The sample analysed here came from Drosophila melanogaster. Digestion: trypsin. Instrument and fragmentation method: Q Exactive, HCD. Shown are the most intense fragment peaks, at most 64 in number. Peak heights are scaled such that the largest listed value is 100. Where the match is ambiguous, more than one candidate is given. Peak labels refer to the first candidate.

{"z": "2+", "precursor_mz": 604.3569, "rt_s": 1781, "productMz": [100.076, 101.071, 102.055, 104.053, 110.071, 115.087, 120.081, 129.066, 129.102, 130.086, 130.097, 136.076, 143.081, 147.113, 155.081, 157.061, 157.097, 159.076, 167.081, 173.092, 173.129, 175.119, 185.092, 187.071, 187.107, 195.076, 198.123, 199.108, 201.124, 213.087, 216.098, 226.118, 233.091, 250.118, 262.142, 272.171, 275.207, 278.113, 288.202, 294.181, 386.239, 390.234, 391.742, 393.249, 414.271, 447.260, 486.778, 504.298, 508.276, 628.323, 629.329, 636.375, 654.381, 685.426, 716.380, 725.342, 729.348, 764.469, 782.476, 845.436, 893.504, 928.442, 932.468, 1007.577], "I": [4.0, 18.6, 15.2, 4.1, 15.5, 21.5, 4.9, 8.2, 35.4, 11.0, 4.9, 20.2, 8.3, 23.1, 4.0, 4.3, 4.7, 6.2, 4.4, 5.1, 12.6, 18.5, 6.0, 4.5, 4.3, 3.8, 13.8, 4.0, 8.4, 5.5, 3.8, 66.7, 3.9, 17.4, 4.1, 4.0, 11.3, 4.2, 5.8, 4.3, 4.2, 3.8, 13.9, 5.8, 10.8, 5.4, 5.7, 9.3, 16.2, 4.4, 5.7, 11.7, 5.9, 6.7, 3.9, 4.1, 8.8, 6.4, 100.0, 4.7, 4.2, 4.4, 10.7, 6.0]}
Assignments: 101.071 immonium Q; 129.102 y1-H2O; 130.086 y1-NH3; 147.113 y1; 173.129 a2; 201.124 b2; 275.207 y2; 294.181 int(PPV); 390.234 y3; 391.742 y7++; 393.249 int(PPVV); 447.260 y8-NH3++; 504.298 y9++; 508.276 int(PPVVD); 636.375 int(PPVVDK); 685.426 y6; 764.469 y7-H2O; 782.476 y7; 893.504 y8-NH3
Top hit: LSPQPPVVDKK
Match probability: 99%
PTMs: none | Molecular formula: C55H94N14O16 | Backbone bonds with an ion: 6 of 10 | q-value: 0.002 | Observed mass: 1206.699 Da